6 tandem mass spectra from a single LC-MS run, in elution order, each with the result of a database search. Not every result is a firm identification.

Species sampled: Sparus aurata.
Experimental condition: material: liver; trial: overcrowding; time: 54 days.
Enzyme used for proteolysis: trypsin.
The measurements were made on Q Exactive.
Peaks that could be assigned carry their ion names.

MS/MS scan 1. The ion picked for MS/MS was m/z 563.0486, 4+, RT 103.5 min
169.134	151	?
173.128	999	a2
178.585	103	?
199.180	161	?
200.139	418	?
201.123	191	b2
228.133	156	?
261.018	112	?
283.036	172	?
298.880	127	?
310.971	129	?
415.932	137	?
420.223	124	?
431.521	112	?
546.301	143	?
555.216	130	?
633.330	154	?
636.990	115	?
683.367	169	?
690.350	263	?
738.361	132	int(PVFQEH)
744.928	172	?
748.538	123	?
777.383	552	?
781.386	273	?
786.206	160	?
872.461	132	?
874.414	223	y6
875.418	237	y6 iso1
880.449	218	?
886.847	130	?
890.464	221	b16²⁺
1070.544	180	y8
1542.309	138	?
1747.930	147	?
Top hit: SILLNSHTDVVPVFQEHWK (60%)

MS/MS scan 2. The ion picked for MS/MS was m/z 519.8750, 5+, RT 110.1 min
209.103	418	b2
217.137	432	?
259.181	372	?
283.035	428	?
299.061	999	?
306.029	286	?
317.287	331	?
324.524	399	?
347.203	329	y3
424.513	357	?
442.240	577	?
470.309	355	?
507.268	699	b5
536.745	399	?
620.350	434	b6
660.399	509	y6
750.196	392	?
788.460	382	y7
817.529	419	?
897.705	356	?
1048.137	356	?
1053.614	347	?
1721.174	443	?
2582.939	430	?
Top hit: AHQGLLLMDTTFRDAHQSLLATR (90%)
Bond coverage: 6 of 22
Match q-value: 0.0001
Protein match: Pyruvate carboxylase (PC, A0A671YZ76)

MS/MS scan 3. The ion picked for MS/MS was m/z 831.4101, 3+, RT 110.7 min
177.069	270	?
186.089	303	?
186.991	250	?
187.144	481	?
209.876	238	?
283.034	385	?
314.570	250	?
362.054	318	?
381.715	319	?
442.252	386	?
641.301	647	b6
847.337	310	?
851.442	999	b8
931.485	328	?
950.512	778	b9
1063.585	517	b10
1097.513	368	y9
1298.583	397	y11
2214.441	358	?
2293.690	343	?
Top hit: AFHADVPLVLMNSFNTDEDTKK (90%)
Bond coverage: 6 of 21
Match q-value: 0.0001
Protein match: UTP--glucose-1-phosphate uridylyltransferase (UGP2, A0A671WT44)

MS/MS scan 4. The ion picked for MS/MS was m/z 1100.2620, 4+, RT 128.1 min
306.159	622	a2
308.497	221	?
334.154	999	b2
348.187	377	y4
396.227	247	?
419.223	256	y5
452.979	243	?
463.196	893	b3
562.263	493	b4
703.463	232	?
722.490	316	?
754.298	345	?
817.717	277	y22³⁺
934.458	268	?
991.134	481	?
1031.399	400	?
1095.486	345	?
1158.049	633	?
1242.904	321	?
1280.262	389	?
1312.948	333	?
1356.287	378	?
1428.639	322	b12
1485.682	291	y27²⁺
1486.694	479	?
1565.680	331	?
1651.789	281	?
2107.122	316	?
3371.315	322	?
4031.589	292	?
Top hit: FWEVISDEHGIDPTGTYHGDSDLQLDRINVYYNEASGGK (60%)

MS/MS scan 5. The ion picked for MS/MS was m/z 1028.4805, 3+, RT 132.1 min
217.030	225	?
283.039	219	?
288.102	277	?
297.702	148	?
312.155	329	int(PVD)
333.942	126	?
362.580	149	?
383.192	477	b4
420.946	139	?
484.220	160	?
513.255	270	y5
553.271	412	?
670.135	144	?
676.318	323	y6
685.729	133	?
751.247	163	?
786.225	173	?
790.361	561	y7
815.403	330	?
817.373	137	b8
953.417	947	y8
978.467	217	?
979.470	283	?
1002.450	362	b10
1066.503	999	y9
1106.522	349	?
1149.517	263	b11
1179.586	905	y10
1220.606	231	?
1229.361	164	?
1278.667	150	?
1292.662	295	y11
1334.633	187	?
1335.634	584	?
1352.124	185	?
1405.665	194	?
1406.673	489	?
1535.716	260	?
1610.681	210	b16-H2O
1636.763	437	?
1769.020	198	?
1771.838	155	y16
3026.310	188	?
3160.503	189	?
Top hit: APVDPSSYGQFYGGDSYIILYNYSHGGR (90%)
Bond coverage: 12 of 27
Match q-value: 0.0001
Protein match: Gelsolin (GSN, A0A671YZN2)
Looks chimeric with: SSMLTEADLQYYVSQYR/2 at m/z 1027.48, with 553.271 [y4] | 815.403 [y6] | 978.467 [y7] | 1106.522 [y8] | 1334.633 [y10] | 1405.665 [y11]

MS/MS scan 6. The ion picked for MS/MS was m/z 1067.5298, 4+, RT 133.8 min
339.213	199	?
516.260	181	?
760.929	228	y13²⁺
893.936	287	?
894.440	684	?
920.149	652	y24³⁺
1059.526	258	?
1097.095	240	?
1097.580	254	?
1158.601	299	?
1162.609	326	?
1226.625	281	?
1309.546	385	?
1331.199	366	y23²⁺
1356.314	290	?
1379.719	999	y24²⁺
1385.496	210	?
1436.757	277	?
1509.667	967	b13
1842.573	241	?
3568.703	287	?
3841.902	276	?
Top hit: SIDDLDEEENHVLPPLEESQVTQELREEVQGPPQVIR (60%)